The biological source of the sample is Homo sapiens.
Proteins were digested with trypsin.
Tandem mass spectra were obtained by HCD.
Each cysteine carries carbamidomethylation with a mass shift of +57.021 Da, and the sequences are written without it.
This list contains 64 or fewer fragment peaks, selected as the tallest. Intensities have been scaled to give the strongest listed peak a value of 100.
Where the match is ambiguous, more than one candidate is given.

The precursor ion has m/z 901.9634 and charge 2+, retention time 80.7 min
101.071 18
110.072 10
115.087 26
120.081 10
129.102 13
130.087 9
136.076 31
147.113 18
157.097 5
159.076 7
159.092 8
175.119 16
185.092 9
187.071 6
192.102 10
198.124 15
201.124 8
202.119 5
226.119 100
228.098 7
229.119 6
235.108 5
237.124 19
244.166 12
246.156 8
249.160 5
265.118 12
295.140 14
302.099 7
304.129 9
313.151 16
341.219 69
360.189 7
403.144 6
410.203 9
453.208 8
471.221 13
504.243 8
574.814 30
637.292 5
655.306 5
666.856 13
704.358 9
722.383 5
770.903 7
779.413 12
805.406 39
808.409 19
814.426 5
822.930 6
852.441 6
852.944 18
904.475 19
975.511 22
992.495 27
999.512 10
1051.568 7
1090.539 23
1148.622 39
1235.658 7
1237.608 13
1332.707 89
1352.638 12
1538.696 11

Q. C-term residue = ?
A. K = lysine.

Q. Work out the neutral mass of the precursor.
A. Evaluating 2 × (m/z − 1.00728) gives 1801.912 Da.

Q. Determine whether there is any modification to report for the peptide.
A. None.

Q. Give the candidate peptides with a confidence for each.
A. ASSPQPSPPEEILEPPK
Probability: 99%

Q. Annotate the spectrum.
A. [(101.071, "immonium Q"), (129.102, "y1-H2O"), (130.087, "y1-NH3"), (147.113, "y1"), (159.076, "b2"), (228.098, "b3-H2O"), (244.166, "y2"), (295.140, "int. SPQ-H2O"), (313.151, "int. SPQ"), (341.219, "y3"), (410.203, "int. SPQP"), (453.208, "b5-H2O"), (471.221, "b5"), (574.814, "y10++"), (637.292, "b7-H2O"), (655.306, "b7"), (666.856, "y12++"), (770.903, "y14-NH3++"), (779.413, "y14++"), (822.930, "y15++"), (1051.568, "y9"), (1148.622, "y10"), (1235.658, "y11"), (1332.707, "y12")]